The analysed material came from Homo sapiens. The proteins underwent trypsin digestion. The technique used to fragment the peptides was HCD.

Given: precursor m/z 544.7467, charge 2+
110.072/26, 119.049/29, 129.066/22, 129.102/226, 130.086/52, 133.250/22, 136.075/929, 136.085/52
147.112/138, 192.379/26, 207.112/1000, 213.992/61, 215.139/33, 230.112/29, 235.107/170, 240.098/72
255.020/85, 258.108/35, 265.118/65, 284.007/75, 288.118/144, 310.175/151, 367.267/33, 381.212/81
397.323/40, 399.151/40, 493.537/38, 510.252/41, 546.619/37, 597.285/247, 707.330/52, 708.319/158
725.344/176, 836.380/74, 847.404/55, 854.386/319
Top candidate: AYQ[+0.9840]QSEAYK
Confidence: 99%
Mods: deamidation on Q3
Molecular formula: C48H69N11O18
Calculated monoisotopic mass: 1087.4822 Da
From protein: SWI/SNF-related matrix-associated actin-dependent regulator of chromatin subfamily E member 1-related (HMG20B, Q9P0W2)
Position in protein: 136-144
Observed mass: 1087.479 Da
Residues the ladder does not order: A1-Y2
Fragment annotation:
m/z 129.102: y1-H2O
m/z 130.086: y1-NH3
m/z 136.075: Imm-Y
m/z 147.112: y1
m/z 207.112: a2
m/z 230.112: internal Q[+0.9840]Q-CO
m/z 235.107: b2
m/z 258.108: internal Q[+0.9840]Q
m/z 288.118: internal SEA
m/z 310.175: y2
m/z 381.212: y3
m/z 510.252: y4
m/z 597.285: y5
m/z 707.330: y6-H2O
m/z 708.319: y6-NH3
m/z 725.344: y6
m/z 836.380: y7-H2O
m/z 854.386: y7